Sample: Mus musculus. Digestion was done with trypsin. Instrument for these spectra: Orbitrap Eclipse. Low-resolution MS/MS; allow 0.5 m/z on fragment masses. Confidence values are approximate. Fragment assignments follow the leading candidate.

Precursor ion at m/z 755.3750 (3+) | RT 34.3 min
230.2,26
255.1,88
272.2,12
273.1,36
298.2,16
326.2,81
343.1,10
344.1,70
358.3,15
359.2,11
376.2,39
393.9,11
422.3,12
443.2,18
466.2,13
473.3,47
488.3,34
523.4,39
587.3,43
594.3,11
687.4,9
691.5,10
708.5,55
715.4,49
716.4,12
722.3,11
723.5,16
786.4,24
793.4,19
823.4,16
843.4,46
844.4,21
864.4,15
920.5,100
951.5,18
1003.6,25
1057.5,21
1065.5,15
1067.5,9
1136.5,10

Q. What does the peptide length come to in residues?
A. Residue count: 19.

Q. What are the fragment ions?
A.
466.2: y3 +YQR
594.3: y4 +Q
722.3: y5 +Q
793.4: y6 +A
864.4: y7 +A
951.5: y8 +S
1065.5: y9 +N
1136.5: y10 +A
488.3: b2 +(tmt)-EE
587.3: b3 +V
715.4: b4 +Q
358.3: b4++
786.4: b5 +A
843.4: b6 +G
422.3: b6++
1057.5: b8 +VD
716.4: b4 isotope
844.4: b6 isotope

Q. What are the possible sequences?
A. (tmt)-EEVQAGVDAANSAAQQYQR
Confidence in the match: 99%
Close rivals: -

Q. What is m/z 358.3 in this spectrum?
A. m/z 358.3 corresponds to b4++, i.e. the first 4 residues (EEVQ), charge 2+.

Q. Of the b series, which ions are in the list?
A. b2, b3, b4, b5, b6 and b8.

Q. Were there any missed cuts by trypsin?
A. Missed sites: 0.

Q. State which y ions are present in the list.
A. y3, y4, y5, y6, y7, y8, y9 and y10.